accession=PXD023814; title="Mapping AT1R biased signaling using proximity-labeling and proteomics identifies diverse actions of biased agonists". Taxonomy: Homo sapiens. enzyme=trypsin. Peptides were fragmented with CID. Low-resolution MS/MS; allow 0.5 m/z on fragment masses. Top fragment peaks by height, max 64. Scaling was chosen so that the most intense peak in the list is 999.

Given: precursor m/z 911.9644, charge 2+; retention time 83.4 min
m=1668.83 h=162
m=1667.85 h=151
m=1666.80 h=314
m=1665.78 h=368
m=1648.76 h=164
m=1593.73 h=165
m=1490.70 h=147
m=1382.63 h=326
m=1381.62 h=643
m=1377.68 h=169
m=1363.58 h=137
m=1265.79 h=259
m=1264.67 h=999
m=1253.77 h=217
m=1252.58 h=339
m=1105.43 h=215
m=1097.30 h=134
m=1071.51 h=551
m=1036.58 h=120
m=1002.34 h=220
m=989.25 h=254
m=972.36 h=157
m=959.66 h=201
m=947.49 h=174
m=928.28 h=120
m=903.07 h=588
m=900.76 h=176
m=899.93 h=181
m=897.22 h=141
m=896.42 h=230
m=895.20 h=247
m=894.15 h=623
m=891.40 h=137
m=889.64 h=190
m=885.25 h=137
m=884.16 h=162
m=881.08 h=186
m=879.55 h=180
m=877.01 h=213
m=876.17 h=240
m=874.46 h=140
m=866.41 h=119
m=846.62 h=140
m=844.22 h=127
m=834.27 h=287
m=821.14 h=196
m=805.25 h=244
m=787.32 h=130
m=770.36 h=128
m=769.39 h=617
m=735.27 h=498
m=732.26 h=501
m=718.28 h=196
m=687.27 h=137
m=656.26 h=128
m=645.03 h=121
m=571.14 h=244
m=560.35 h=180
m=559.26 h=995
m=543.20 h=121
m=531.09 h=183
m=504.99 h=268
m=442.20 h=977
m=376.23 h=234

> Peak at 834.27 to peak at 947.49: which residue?
The distance between the peaks is 113.22, which fits the residue mass of leucine or isoleucine (L/I), 113.08.

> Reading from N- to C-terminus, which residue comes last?
Arginine (R).

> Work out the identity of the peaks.
559.26 [y5], 834.27 [y7 +C[+57.0215]D], 947.49 [y8 +L], 1105.43 [y10 +SA], 1252.58 [y11 +F], 1381.62 [y12 +E], 442.20 [b2 +[+229.1629]-PD], 571.14 [b3 +E], 718.28 [b4 +F], 805.25 [b5 +S], 876.17 [b6 +A], 989.25 [b7 +L], 1264.67 [b9 +C[+57.0215]D], 1377.68 [b10 +L], 1490.70 [b11 +L], 1648.76 [b13 +GT], 656.26 [y6-H2O], 1363.58 [y12-H2O], 787.32 [b5-H2O], 543.20 [a3], 903.07 [prec-H2O^2+], 560.35 [y5 13C], 1253.77 [y11 13C], 1265.79 [b9 13C], 1382.63 [y12 13C]

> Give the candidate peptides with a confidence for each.
1. [+229.1629]-PDEFSALC[+57.0215]DLLGTR - 99%

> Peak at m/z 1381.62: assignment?
The peak at m/z 1381.62 is y12: the last 12 residues (EFSALCDLLGTR), charge 1+.